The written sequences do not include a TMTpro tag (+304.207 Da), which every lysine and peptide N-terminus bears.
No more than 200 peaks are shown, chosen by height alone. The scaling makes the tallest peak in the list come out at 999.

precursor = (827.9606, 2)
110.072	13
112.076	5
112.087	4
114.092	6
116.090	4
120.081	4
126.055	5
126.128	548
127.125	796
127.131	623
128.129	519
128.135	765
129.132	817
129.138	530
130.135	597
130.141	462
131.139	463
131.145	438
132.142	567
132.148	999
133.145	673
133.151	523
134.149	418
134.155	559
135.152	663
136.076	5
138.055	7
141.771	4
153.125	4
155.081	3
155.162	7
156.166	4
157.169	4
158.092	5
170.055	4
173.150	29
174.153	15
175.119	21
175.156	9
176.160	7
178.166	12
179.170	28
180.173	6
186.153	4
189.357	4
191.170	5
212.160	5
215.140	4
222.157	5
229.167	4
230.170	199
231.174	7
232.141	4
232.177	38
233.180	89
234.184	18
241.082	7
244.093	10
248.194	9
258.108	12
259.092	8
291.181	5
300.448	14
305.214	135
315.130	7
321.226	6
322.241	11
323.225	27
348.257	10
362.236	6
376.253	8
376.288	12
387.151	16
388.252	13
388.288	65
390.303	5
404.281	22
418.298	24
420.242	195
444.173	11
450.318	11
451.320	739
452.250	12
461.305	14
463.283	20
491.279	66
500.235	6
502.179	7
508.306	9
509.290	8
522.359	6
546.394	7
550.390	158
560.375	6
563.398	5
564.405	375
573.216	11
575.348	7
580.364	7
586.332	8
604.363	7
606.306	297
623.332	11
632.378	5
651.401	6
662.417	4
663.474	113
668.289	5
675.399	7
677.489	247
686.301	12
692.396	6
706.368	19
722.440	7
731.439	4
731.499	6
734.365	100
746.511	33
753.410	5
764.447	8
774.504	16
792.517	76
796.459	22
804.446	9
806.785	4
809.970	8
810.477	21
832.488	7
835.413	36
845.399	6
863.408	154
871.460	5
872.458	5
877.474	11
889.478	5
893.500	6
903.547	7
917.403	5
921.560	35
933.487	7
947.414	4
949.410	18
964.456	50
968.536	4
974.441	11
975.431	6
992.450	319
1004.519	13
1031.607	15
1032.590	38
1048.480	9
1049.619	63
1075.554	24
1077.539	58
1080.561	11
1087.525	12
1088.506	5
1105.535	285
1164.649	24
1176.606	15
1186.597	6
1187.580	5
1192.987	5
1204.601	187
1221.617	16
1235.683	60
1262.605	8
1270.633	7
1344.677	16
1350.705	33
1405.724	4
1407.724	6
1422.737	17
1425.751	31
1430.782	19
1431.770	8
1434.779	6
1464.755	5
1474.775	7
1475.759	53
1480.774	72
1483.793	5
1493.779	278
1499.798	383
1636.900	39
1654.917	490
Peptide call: N(+0.98)ADQEELVK (prob. 99%)
Formula: C59[13C]14H121N13[15N]4O25
Calculated monoisotopic mass: 1653.9071 Da
Error: -0.3 ppm
Explained intensity: 84%
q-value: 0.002
From protein: Collagen alpha-3(VI) chain (COL6A3, P12111)
Protein's organism: Homo sapiens
Order taken from the database: none
Fragment matches: 132.148 = reporter ion, 129.132 = reporter ion, 127.125 = reporter ion, 128.135 = reporter ion, 451.320 = y1, 133.145 = reporter ion, 135.152 = reporter ion, 127.131 = reporter ion, 130.135 = reporter ion, 132.142 = reporter ion, 134.155 = reporter ion, 126.128 = reporter ion, 129.138 = reporter ion, 133.151 = reporter ion, 128.129 = reporter ion, 1654.917 = precursor, 131.139 = reporter ion, 130.141 = reporter ion, 131.145 = reporter ion, 134.149 = reporter ion, 992.450 = b6, 606.306 = b3, 1105.535 = b7, 420.242 = b1, 1204.601 = b8, 550.390 = y2, 863.408 = b5, 305.214 = whole tag, 663.474 = y3, 734.365 = b4, 792.517 = y4, 491.279 = b2, 1049.619 = y6, 1235.683 = y8, 1077.539 = a7, 964.456 = a6, 1032.590 = y6-17, 835.413 = a5, 921.560 = y5, 1164.649 = y7, 463.283 = a2, 706.368 = a4, 387.151 = int(QEE), 774.504 = y4-18, 1176.606 = a8, 1031.607 = y6-18, 388.252 = y4-17^2+, 1087.525 = b7-18, 258.108 = int(QE), 444.173 = int(ADQE), 974.441 = b6-18, 244.093 = int(DQ), 259.092 = int(EE), 241.082 = int(EE-18), 502.179 = int(DQEE), 903.547 = y5-18, 315.130 = int(ADQ), 845.399 = b5-18, 975.431 = b6-17, 1186.597 = b8-18, 500.235 = int(QEEL), 1088.506 = b7-17, 1187.580 = b8-17

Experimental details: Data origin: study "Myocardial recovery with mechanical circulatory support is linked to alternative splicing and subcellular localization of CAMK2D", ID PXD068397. The sample material stems from Homo sapiens. The digestion used trypsin. Which instrument? Q Exactive HF-X. Where isotope peaks gave a fragment's charge, it was converted to its singly charged m/z.